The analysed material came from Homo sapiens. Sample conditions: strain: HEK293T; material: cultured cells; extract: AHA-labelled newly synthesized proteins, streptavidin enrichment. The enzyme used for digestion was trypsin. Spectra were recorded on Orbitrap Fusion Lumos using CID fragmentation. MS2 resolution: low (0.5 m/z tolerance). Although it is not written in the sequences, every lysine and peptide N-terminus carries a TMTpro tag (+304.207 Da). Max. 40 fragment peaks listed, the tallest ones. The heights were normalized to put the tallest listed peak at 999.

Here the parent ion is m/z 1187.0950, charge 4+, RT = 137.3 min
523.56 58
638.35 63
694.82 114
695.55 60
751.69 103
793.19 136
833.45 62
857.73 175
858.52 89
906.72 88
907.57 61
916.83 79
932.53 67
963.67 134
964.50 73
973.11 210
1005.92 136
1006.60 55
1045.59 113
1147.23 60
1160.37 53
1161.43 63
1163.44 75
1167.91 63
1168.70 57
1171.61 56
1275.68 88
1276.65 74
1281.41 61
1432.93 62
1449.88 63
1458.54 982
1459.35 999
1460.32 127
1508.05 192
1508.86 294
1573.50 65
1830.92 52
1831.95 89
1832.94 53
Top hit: DGELNVLDDILTEVPEQDDELYNPESEQDKNEK
Probability: 0.90
Modifications: only the fixed ones | Theoretical neutral mass: 4744.3549 Da | Backbone bonds with an ion: 10 of 32 | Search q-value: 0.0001 | Protein: YTH domain-containing protein 1 (YTHDC1, Q96MU7) | Residues the ladder does not order: D1-N5, T12-E13, P15-Q17, D18-Y22, P24-K33
Labelled peaks: 638.35 b9^2+; 694.82 b10^2+ or y3; 751.69 b11^2+; 833.45 b5; 906.72 y10^2+; 932.53 b6; 963.67 y11^2+; 1005.92 y20^3+; 1045.59 b7; 1275.68 b9; 1276.65 b9 13C; 1281.41 y16^2+; 1458.54 y19^2+; 1508.05 y20^2+; 1830.92 b14